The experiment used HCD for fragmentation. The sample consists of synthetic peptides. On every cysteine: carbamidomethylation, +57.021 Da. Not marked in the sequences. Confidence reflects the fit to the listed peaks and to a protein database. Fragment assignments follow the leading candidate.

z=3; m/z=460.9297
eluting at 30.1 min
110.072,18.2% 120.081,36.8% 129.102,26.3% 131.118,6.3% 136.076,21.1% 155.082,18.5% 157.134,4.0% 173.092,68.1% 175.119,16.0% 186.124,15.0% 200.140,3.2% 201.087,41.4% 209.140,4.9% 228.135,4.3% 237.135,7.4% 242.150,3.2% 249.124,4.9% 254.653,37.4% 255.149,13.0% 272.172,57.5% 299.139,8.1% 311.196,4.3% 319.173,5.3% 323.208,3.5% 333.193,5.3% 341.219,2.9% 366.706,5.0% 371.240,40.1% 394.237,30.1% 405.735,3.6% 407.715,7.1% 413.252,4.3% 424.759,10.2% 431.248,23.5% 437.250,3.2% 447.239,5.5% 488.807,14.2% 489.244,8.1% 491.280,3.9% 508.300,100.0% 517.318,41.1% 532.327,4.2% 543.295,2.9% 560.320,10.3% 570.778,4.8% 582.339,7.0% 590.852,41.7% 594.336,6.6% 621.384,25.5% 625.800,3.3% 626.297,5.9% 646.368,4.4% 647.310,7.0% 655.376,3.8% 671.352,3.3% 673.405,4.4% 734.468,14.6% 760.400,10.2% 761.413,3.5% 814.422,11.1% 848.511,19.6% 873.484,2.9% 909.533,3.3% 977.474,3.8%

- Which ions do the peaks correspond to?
  immonium H: 110.072
immonium F: 120.081
a2: 173.092
y1: 175.119
y3(2+): 186.124
internal-NL-CO: 200.140
b2: 201.087
internal-HV-CO: 209.140
internal-NL: 228.135
internal-HV: 237.135
y4(2+): 254.653
y2: 272.172
y5(2+): 311.196
internal-FGK: 333.193
internal-NLI: 341.219
y3: 371.240
y10(3+): 394.237
internal-GKNL: 413.252
y7(2+): 424.759
b8(2+): 437.250
internal-FGKN: 447.239
y8(2+): 488.807
y4: 508.300
y9(2+): 517.318
y10-NH3(2+): 582.339
y10(2+): 590.852
y5: 621.384
y11-H2O(2+): 646.368
b6: 647.310
y11(2+): 655.376
y6: 734.468
b7: 760.400
y7: 848.511
b8: 873.484

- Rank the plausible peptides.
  {"AEFGKNLIHVPR": "99%"}